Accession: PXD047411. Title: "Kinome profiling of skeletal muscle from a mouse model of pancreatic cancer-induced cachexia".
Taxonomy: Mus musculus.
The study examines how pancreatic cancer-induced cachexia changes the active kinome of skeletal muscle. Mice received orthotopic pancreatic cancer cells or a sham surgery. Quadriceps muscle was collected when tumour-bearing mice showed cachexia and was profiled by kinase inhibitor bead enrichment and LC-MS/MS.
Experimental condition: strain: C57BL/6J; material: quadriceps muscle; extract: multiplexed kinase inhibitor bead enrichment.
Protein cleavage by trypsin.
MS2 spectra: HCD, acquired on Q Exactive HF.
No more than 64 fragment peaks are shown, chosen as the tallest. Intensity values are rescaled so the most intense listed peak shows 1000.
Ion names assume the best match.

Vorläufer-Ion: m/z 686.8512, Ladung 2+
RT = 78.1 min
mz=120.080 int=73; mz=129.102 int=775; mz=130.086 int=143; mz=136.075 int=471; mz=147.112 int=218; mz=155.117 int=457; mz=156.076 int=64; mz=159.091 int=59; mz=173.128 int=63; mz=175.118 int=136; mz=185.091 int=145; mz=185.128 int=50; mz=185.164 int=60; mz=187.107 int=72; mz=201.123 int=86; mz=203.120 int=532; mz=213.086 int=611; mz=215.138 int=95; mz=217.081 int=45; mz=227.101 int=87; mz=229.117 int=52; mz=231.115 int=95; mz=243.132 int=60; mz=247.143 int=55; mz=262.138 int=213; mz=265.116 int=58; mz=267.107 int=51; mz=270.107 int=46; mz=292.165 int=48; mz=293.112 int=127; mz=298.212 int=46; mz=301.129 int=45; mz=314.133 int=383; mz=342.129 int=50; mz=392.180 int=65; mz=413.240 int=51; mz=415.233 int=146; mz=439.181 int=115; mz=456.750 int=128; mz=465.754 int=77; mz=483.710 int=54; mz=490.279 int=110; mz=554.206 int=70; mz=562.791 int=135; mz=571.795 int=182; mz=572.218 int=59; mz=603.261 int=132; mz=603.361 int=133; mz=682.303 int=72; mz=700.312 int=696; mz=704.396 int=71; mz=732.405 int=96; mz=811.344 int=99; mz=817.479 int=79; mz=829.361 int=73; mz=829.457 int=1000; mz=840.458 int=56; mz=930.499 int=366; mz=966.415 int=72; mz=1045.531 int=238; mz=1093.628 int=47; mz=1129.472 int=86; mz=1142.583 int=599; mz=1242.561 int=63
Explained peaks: 175.12 [y1], 490.28 [y4], 603.36 [y5], 732.41 [y6], 829.46 [y7], 415.23 [y7^2+], 930.50 [y8], 465.75 [y8^2+], 1045.53 [y9], 1142.58 [y10], 571.80 [y10^2+], 231.12 [b2], 456.75 [y8-H2O^2+], 562.79 [y10-H2O^2+], 203.12 [a2], 314.13 [internal PDT]
Peptide call: VMPDTPEIMLAR
Chance of being right: 99%
Alternatives: none found
Precursor error: -0.9 ppm; Matched intensity: 41%; Cleavages seen: 8 of 11; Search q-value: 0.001; Protein's organism: Mus musculus; Peptide ends: one end was not made by the enzyme